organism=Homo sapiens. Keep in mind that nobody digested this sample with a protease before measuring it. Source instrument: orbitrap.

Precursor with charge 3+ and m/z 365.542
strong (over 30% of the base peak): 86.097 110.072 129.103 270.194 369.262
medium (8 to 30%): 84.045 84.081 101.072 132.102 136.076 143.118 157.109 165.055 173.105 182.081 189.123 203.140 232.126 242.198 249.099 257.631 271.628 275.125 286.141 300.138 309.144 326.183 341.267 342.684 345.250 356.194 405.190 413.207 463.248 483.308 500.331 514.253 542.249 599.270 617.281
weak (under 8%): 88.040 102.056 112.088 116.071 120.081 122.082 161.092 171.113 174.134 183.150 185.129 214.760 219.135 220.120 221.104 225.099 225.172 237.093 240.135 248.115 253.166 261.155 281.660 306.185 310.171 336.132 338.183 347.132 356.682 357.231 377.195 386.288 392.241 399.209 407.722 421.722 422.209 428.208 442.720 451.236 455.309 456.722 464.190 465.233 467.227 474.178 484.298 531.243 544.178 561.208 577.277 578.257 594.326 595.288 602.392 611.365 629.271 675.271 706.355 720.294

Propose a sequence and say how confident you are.
RLVNQQHSL
Probability: 99%

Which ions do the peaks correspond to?
imm. Q-NH3 at 84.05, imm. L/I at 86.10, imm. Q at 101.07, imm. H at 110.07, imm. R-NH3 at 112.09, y1+ at 132.10, y2+ at 219.14, a2+ at 242.20, b2-NH3+ at 253.17, b2+ at 270.19, b5++ at 306.19, y3-H2O+ at 338.18, a3+ at 341.27, y3+ at 356.19, b3+ at 369.26, a4+ at 455.31, y4-NH3+ at 467.23, b4+ at 483.31, y5-NH3+ at 595.29, b5+ at 611.37